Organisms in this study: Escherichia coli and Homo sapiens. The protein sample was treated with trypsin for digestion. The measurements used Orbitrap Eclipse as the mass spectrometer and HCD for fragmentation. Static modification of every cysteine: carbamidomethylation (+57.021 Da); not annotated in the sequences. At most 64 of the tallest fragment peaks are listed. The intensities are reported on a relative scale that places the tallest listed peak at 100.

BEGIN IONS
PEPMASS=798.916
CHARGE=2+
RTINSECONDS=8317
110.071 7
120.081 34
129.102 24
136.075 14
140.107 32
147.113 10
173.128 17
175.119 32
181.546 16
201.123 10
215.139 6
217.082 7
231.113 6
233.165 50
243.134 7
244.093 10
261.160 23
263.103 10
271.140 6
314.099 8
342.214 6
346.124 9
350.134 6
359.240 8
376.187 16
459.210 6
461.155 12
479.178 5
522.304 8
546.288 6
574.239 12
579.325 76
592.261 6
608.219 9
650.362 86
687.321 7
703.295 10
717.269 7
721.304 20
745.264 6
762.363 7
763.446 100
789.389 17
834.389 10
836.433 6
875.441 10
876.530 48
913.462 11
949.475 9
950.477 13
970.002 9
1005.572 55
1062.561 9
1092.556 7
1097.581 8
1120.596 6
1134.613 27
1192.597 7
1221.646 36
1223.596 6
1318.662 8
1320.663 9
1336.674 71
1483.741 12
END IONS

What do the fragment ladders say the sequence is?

Precursor (2+) at m/z 798.916: neutral mass 1595.817 Da.

Start at 19.018 (water plus a proton) and follow the y series from the C-terminus:
y1 175.119: +156.101 = R
y 359.240: +184.121 = possibly A + L/I
y 522.304: +163.064 = Y
y 579.325: +57.021 = G
y 650.362: +71.037 = A
y 763.446: +113.084 = L/I
y 876.530: +113.084 = L/I
y 1005.572: +129.042 = E
y 1134.613: +129.041 = E
y 1221.646: +87.033 = S
y 1336.674: +115.028 = D
y 1483.741: +147.067 = F
How far from the last y ion to MH+? 113.08 = L/I

Here is the b series, read from the N-terminus and starting from a proton (1.007):
b2 261.160: +260.153 = possibly F + L/I
b3 376.187: +115.027 = D
b5 592.261: +216.074 = possibly D + T, or E + S
b6 721.304: +129.043 = E
b7 834.389: +113.085 = L/I

Combined: LFDSEELLAGY[gap 184.121]R. These steps give only the mass of each gap. Each L may be isoleucine.

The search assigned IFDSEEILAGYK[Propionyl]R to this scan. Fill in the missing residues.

184.121: K[Propionyl], 184.121 by calculation
Total: 1595.820 Da calculated, 1595.817 Da from the precursor.

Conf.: high
What each peak is: 120.081: imm(F), 136.075: imm(Y), 175.119: y1, 215.139: internal EI-CO, 217.082: internal SE, 233.165: a2, 243.134: internal EI, 261.160: b2, 263.103: internal FD, 342.214: y2-NH3, 346.124: internal SEE, 350.134: internal FDS, 359.240: y2, 376.187: b3, 459.210: internal SEEI, 461.155: internal DSEE, 479.178: internal FDSE, 522.304: y3, 579.325: y4, 592.261: b5, 650.362: y5, 703.295: b6-H2O, 721.304: b6, 763.446: y6, 834.389: b7, 876.530: y7, 1005.572: y8, 1134.613: y9, 1221.646: y10, 1318.662: y11-H2O, 1336.674: y11, 1483.741: y12